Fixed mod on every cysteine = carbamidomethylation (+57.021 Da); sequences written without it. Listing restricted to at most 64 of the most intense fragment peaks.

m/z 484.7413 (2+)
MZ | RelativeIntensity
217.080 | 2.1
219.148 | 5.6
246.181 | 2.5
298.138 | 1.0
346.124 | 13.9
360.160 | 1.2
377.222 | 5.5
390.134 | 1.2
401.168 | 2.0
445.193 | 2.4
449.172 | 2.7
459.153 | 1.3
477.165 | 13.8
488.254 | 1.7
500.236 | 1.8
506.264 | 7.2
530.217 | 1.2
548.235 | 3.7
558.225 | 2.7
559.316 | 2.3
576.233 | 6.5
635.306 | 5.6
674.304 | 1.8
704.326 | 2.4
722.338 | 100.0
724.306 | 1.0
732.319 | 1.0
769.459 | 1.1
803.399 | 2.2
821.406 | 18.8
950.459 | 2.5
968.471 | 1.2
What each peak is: 217.080 = SE internal, 219.148 = a2, 246.181 = y2, 346.124 = SEE internal, 360.160 = EMV internal, 377.222 = y3, 390.134 = EEM internal, 445.193 = VSEE internal, 477.165 = SEEM internal, 488.254 = y4-H2O, 506.264 = y4, 635.306 = y5, 704.326 = y6-H2O, 722.338 = y6, 803.399 = y7-H2O, 821.406 = y7, 968.471 = p
Candidate: FVSEEMVK (0.99)
Elemental formula: C43H69N9O14S
Precursor mass error: -0.4 ppm
Matched intensity: 85%
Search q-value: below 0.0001
From protein: Electron transfer flavoprotein subunit alpha (CCNA_00763, A0A0H3C7R1)
Organism: Caulobacter vibrioides

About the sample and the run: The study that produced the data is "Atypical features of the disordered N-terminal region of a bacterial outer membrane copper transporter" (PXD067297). Origin (species): Caulobacter vibrioides NA1000. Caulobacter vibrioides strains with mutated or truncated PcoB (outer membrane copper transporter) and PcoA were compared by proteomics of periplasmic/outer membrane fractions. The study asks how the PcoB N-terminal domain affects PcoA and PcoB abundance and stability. The peptides come from proteins digested with trypsin. The spectra were recorded on timsTOF Pro.